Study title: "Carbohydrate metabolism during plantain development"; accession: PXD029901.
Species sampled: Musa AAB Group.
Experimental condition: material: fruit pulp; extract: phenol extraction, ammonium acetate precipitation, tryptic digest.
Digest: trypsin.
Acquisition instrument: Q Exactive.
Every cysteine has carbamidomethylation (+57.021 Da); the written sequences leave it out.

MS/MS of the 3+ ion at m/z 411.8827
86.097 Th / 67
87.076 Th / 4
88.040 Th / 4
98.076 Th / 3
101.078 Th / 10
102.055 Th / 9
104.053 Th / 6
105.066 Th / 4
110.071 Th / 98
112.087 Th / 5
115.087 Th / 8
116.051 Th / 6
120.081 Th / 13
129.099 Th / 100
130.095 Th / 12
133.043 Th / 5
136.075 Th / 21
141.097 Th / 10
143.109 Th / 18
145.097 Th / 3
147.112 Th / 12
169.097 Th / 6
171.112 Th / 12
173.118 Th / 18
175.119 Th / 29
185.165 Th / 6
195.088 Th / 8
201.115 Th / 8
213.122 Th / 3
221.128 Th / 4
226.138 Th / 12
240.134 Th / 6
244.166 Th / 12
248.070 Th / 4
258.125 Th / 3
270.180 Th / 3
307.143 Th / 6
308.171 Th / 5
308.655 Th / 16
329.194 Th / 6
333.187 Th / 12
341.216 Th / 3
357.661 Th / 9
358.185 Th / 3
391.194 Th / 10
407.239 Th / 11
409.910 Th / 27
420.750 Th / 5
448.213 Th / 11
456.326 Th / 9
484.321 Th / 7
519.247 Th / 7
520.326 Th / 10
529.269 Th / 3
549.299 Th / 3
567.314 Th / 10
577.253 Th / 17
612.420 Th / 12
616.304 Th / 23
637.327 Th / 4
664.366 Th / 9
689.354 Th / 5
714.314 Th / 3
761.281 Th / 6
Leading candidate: HGIVLHEDSAR
Match confidence: 0.99
Alternatives: none found
Formula: C52H84N18O17
Theoretical neutral mass: 1232.6262 Da
Backbone bonds with an ion: 8 of 10
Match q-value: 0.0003
Measured neutral mass: 1232.626 Da
Interpreted peaks: 86.097 is imm. L/I, 88.040 is imm. D, 102.055 is imm. E, 110.071 is imm. H, 112.087 is imm. R-NH3, 175.119 is y1, 195.088 is b2, 270.180 is int GIV, 308.171 is b3, 329.194 is b6^2+, 333.187 is y3, 357.661 is y6^2+, 407.239 is b4, 448.213 is y4, 520.326 is b5, 577.253 is y5, 714.314 is y6